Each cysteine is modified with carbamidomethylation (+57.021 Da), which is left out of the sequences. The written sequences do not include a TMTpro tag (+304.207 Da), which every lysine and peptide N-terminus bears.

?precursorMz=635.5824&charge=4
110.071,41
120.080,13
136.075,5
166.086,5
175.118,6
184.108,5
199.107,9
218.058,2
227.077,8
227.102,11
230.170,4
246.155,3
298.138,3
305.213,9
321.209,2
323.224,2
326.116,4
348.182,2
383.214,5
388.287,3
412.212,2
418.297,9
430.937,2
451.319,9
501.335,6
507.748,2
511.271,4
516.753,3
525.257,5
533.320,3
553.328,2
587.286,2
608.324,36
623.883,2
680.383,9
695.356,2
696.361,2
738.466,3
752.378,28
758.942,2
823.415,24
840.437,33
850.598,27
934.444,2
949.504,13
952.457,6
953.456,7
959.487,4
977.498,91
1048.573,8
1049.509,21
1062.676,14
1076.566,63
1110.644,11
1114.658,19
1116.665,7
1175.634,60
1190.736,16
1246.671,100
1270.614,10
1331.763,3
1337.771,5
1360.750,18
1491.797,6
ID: TFTGEHVVALMPEAGSPQHAR (confidence 0.99)
Modifications: only the fixed ones; Molecular formula: C105[13C]7H176N30[15N]2O33S; Calculated monoisotopic mass: 2538.2974 Da; Intensity explained: 73%; Bond coverage: 17 of 20; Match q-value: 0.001; From protein: Ganglioside-induced differentiation-associated protein 1-like 1 (Gdap1l1, B4F774); Residues: 132-152; Species: Rattus norvegicus; Neutral mass: 2538.300 Da; Stretches of unproven order: T1-F2, T3-E5
Annotation:
110.071,41 [imm. H]
120.080,13 [imm. F]
136.075,5 [?]
166.086,5 [?]
175.118,6 [y1]
184.108,5 [?]
199.107,9 [int. PE-CO]
218.058,2 [?]
227.077,8 [?]
227.102,11 [int. PE]
230.170,4 [?]
246.155,3 [y2]
298.138,3 [int. PEA]
305.213,9 [intact tag]
321.209,2 [?]
323.224,2 [?]
326.116,4 [?]
348.182,2 [y6^2]
383.214,5 [y3]
388.287,3 [?]
412.212,2 [y8^2]
418.297,9 [?]
430.937,2 [?]
451.319,9 [?]
501.335,6 [?]
507.748,2 [?]
511.271,4 [y4]
516.753,3 [?]
525.257,5 [y10^2]
533.320,3 [?]
553.328,2 [b2]
587.286,2 [?]
608.324,36 [y5]
623.883,2 [?]
680.383,9 [b10^2]
695.356,2 [y6]
696.361,2 [?]
738.466,3 [?]
752.378,28 [y7]
758.942,2 [?]
823.415,24 [y8]
840.437,33 [b5]
850.598,27 [?]
934.444,2 [y9-H2O]
949.504,13 [a6]
952.457,6 [y9]
953.456,7 [?]
959.487,4 [b6-H2O]
977.498,91 [b6]
1048.573,8 [a7]
1049.509,21 [y10]
1062.676,14 [?]
1076.566,63 [b7]
1110.644,11 [?]
1114.658,19 [?]
1116.665,7 [?]
1175.634,60 [b8]
1190.736,16 [?]
1246.671,100 [b9]
1270.614,10 [?]
1331.763,3 [?]
1337.771,5 [?]
1360.750,18 [?]
1491.797,6 [?]

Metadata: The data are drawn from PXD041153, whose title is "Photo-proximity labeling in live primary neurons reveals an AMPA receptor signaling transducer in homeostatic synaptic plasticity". Source species: Rattus norvegicus. Photo-proximity labeling with antibody-conjugated flavin photocatalysts was used in live primary rat neurons to biotinylate and recover proteins near the GluA1 subunit of AMPA receptors. Enriched proteins were quantified by TMT multiplexed proteomics to find interactors, leading to a calcium sensor involved in homeostatic plasticity. Conditions of this sample: material: primary neurons. Protein digestion was performed with trypsin. For these measurements the instrument was Orbitrap Exploris 480. Multiply charged fragments may be listed at their singly charged m/z, since the data were charge-deconvoluted.